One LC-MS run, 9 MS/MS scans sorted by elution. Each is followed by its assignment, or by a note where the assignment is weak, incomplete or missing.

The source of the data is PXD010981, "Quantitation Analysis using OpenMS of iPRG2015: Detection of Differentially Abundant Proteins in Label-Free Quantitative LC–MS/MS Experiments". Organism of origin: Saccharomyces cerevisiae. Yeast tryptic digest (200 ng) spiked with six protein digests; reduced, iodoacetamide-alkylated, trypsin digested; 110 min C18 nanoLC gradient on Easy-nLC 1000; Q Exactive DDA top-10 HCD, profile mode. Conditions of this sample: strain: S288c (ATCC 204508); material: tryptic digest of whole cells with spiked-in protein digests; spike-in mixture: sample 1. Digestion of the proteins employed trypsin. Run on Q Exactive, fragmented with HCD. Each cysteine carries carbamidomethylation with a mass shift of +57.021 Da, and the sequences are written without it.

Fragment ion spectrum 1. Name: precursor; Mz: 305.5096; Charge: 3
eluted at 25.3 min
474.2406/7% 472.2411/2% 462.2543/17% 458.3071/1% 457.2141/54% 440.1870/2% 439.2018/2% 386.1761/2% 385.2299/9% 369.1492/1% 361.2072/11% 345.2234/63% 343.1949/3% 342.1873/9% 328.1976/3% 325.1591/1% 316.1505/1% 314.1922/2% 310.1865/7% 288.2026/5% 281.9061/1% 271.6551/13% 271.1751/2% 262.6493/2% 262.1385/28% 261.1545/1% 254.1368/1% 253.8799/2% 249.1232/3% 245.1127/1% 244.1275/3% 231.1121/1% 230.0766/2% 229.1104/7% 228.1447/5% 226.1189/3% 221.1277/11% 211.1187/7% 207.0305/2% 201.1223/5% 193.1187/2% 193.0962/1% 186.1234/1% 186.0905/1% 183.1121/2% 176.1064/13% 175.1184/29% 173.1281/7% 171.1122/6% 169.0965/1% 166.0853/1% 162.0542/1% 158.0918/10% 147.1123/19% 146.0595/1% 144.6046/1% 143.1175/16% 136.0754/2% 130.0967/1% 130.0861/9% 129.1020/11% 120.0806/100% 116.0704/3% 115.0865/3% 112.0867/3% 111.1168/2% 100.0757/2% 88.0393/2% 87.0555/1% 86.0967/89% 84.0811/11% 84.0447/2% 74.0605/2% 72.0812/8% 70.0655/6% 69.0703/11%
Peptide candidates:
  ARNDIGLR | 0.99
PTMs: none; Chemical formula: C37H67N15O12; Calculated mass: 913.5094 Da
Assigned peaks:
* 175.1184 = y1 +R
* 288.2026 = y2 +L
* 144.6046 = y2++
* 345.2234 = y3 +G
* 458.3071 = y4 +I
* 228.1447 = b2 +AR
* 342.1873 = b3 +N
* 457.2141 = b4 +D
* 229.1104 = b4++
* 158.0918 = y1-NH3
* 271.1751 = y2-NH3
* 328.1976 = y3-NH3
* 211.1187 = b2-NH3
* 325.1591 = b3-NH3
* 439.2018 = b4-H2O
* 440.1870 = b4-NH3
* 314.1922 = a3
* 143.1175 = int(IG-CO)
* 171.1122 = int(IG)
* 230.0766 = int(ND)
* 386.1761 = int(RND)
* 86.0967 = imm L/I
* 87.0555 = imm N
* 88.0393 = imm D
* 112.0867 = imm R-NH3

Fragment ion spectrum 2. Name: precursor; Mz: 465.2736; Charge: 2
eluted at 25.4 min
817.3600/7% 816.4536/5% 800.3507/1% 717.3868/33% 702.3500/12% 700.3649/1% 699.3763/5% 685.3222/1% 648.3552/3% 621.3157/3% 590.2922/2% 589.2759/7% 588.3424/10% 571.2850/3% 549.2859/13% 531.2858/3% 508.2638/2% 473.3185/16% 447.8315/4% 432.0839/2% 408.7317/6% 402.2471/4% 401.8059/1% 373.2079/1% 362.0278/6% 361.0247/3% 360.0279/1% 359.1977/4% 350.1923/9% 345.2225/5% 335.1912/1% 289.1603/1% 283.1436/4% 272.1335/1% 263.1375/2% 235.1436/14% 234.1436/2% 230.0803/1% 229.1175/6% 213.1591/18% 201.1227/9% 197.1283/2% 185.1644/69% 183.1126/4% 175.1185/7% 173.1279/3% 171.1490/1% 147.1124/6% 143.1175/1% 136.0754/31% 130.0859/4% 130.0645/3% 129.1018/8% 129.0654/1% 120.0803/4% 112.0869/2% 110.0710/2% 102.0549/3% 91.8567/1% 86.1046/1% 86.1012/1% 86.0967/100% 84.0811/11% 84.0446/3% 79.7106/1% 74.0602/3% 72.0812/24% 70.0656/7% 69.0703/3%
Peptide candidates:
  LVEDGIRK | 0.99
PTMs: none; Chemical formula: C40H72N12O13; Calculated mass: 928.5342 Da
Assigned peaks:
* 147.1124 = y1 +K
* 473.3185 = y4 +GIR
* 588.3424 = y5 +D
* 717.3868 = y6 +E
* 359.1977 = y6++
* 816.4536 = y7 +V
* 408.7317 = y7++
* 213.1591 = b2 +LV
* 129.1018 = y1-H2O
* 130.0859 = y1-NH3
* 699.3763 = y6-H2O
* 700.3649 = y6-NH3
* 350.1923 = y6-H2O++
* 185.1644 = a2
* 201.1227 = int(VE-CO)
* 229.1175 = int(VE)
* 72.0812 = imm V
* 84.0446 = imm E-H2O
* 84.0811 = imm K-NH3
* 86.0967 = imm L/I
* 102.0549 = imm E
* 112.0869 = imm R-NH3

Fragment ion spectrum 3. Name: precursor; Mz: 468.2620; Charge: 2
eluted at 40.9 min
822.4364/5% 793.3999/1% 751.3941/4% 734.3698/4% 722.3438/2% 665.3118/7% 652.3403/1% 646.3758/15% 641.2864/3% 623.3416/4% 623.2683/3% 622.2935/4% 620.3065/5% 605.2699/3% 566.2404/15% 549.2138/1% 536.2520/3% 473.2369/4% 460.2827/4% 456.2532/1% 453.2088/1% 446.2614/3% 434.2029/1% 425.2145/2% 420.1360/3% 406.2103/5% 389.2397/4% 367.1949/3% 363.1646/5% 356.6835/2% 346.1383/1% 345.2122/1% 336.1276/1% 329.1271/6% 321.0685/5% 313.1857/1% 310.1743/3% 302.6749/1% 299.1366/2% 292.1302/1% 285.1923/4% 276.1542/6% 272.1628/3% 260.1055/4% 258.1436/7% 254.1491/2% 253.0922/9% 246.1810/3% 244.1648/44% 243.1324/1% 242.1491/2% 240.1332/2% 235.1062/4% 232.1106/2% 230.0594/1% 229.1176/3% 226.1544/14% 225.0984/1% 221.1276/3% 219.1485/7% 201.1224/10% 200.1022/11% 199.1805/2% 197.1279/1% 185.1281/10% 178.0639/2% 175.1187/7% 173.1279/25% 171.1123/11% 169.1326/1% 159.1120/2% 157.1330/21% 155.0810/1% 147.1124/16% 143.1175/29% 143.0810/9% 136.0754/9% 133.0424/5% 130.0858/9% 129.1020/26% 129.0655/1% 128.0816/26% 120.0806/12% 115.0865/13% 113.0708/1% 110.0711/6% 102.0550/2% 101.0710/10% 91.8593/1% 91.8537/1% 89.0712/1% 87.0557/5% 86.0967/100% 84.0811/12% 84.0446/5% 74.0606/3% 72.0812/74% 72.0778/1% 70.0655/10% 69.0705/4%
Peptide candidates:
  IAQYALEK | 0.99
PTMs: none; Chemical formula: C43H70N10O13; Calculated mass: 934.5124 Da
Assigned peaks:
* 147.1124 = y1 +K
* 276.1542 = y2 +E
* 389.2397 = y3 +L
* 460.2827 = y4 +A
* 623.3416 = y5 +Y
* 751.3941 = y6 +Q
* 822.4364 = y7 +A
* 185.1281 = b2 +IA
* 313.1857 = b3 +Q
* 129.1020 = y1-H2O
* 130.0858 = y1-NH3
* 258.1436 = y2-H2O
* 734.3698 = y6-NH3
* 367.1949 = y6-H2O++
* 157.1330 = a2
* 285.1923 = a3
* 363.1646 = int(AQY)
* 434.2029 = int(AQYA)
* 84.0446 = imm E-H2O
* 84.0811 = imm K-NH3
* 86.0967 = imm L/I
* 101.0710 = imm Q
* 102.0550 = imm E
* 136.0754 = imm Y

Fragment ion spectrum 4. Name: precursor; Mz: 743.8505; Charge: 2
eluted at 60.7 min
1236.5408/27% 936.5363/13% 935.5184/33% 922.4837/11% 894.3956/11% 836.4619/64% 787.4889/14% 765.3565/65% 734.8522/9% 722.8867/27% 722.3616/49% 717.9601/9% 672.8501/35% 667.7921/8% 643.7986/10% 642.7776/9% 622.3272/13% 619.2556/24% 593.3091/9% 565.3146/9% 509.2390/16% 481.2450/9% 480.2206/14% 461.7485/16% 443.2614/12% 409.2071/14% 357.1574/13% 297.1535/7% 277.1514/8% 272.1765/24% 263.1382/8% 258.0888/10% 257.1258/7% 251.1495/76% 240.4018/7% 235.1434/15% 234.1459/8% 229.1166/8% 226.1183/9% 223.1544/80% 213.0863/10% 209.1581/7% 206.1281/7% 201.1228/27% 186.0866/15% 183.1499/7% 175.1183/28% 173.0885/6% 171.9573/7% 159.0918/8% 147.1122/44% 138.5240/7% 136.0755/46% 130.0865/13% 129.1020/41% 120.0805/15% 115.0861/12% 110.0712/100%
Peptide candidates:
  HLNDIEPCVFDK | 0.99
PTMs: only the fixed ones; Chemical formula: C65H99N17O21S; Calculated mass: 1485.6922 Da
Assigned peaks:
* 147.1122 = y1 +K
* 409.2071 = y3 +FD
* 765.3565 = y6 +PCV
* 894.3956 = y7 +E
* 1236.5408 = y10 +NDI
* 251.1495 = b2 +HL
* 480.2206 = b4 +ND
* 593.3091 = b5 +I
* 129.1020 = y1-H2O
* 130.0865 = y1-NH3
* 223.1544 = a2
* 734.8522 = p-H2O++
* 357.1574 = int(PCV)
* 619.2556 = int(PCVFD)
* 110.0712 = imm H
* 120.0805 = imm F

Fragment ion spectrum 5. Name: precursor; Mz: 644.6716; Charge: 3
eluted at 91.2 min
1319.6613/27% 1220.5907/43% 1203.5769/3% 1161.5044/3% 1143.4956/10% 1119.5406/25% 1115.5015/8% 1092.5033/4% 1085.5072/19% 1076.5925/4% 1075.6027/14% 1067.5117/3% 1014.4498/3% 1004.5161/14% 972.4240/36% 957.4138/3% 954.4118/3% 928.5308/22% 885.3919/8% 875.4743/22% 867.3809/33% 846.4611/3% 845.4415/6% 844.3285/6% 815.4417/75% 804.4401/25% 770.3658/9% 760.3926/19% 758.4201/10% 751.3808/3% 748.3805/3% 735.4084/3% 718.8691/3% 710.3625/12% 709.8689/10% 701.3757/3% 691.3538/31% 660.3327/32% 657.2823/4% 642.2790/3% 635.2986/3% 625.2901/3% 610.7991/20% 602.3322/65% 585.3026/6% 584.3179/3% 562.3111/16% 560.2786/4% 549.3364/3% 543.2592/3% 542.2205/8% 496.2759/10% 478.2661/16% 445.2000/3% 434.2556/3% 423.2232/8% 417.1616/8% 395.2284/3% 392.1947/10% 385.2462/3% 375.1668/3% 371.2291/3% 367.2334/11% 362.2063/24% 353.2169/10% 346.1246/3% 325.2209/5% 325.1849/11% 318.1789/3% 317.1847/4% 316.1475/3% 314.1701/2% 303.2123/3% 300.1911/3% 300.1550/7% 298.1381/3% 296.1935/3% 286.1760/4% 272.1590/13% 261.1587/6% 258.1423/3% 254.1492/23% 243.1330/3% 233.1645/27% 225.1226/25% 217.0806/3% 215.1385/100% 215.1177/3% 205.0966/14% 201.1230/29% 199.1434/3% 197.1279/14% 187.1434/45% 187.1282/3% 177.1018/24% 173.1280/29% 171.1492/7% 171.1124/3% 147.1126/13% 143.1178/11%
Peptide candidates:
  ELGLTVVTDEAIEQMRK | 0.99
PTMs: none; Chemical formula: C82H142N22O29S; Calculated mass: 1931.0034 Da
Assigned peaks:
* 147.1126 = y1 +K
* 303.2123 = y2 +R
* 434.2556 = y3 +M
* 562.3111 = y4 +Q
* 691.3538 = y5 +E
* 804.4401 = y6 +I
* 875.4743 = y7 +A
* 1004.5161 = y8 +E
* 1119.5406 = y9 +D
* 560.2786 = y9++
* 1220.5907 = y10 +T
* 610.7991 = y10++
* 1319.6613 = y11 +V
* 660.3327 = y11++
* 709.8689 = y12++ +V
* 760.3926 = y13++ +T
* 845.4415 = y15++ +GL
* 243.1330 = b2 +EL
* 300.1550 = b3 +G
* 751.3808 = y13-H2O++
* 225.1226 = b2-H2O
* 395.2284 = b4-H2O
* 496.2759 = b5-H2O
* 215.1385 = a2
* 272.1590 = a3
* 298.1381 = int(VTD-H2O)
* 300.1911 = int(TVV)
* 314.1701 = int(EAI)
* 316.1475 = int(VTD)
* 346.1246 = int(TDE)
* 371.2291 = int(GLTV)
* 385.2462 = int(LGLT)
* 417.1616 = int(TDEA)

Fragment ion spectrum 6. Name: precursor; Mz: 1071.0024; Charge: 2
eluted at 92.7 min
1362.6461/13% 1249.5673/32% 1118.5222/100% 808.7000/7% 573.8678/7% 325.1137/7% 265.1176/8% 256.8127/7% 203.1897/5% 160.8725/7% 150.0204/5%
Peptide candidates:
  TYISENALMPSQAYSYFR | 0.60
Assigned peaks:
* 1118.5222 = y9
* 1249.5673 = y10 +M
* 1362.6461 = y11 +L
* 265.1176 = b2 +TY

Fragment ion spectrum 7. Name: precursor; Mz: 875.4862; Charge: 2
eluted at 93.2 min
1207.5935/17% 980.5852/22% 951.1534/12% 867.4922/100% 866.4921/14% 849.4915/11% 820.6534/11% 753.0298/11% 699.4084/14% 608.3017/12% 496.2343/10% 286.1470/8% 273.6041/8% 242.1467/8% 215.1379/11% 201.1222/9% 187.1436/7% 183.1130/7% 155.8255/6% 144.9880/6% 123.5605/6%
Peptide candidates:
  QSSPLSAVIPAPENVLK | 0.60
Assigned peaks:
* 699.4084 = y6
* 867.4922 = y8 +PA
* 980.5852 = y9 +I
* 849.4915 = y8-H2O
* 496.2343 = b5-NH3
* 866.4921 = p-H2O++
* 183.1130 = int(LS-H2O)
* 201.1222 = int(LS)
* 608.3017 = int(PAPENV)

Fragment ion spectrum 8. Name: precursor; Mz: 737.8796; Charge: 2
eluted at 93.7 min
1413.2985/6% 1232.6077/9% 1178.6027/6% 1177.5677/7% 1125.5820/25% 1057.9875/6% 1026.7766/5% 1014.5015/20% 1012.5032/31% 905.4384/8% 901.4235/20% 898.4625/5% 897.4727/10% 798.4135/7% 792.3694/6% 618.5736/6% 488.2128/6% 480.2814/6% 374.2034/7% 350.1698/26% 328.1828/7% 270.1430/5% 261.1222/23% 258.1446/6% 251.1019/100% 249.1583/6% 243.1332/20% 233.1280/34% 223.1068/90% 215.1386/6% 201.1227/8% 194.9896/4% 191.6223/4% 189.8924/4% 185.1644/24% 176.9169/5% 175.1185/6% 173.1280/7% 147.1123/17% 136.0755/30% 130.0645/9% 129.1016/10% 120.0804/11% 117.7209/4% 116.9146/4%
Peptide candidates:
  SYVIDVNGFSFVK | 0.99
PTMs: none; Chemical formula: C70H103N15O20; Calculated mass: 1473.7504 Da
Assigned peaks:
* 147.1123 = y1 +K
* 480.2814 = y4 +SFV
* 798.4135 = y7 +NGF
* 897.4727 = y8 +V
* 1012.5032 = y9 +D
* 1125.5820 = y10 +I
* 251.1019 = b2 +SY
* 350.1698 = b3 +V
* 129.1016 = y1-H2O
* 223.1068 = a2
* 328.1828 = int(VID)
* 120.0804 = imm F
* 136.0755 = imm Y

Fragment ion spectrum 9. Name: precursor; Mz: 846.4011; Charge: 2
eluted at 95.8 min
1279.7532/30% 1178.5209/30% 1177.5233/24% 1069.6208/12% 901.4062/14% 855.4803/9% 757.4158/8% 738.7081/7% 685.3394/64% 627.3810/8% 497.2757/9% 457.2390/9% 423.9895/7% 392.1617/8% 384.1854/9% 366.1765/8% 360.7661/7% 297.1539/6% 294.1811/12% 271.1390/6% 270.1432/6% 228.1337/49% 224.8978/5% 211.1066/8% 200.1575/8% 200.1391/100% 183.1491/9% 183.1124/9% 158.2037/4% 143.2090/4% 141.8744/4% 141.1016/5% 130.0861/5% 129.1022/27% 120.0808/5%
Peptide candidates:
  NISSIFESEPMYFK | 0.90
PTMs: none; Chemical formula: C78H114N16O24S; Calculated mass: 1690.7913 Da
Assigned peaks:
* 294.1811 = y2 +FK
* 457.2390 = y3 +Y
* 685.3394 = y5 +PM
* 901.4062 = y7 +SE
* 1177.5233 = y9 +FE
* 228.1337 = b2 +NI
* 129.1022 = y1-H2O
* 130.0861 = y1-NH3
* 211.1066 = b2-NH3
* 297.1539 = b3-H2O
* 384.1854 = b4-H2O
* 497.2757 = b5-H2O
* 200.1391 = a2
* 392.1617 = int(PMY)
* 120.0808 = imm F
* 1178.5209 = y9 M+1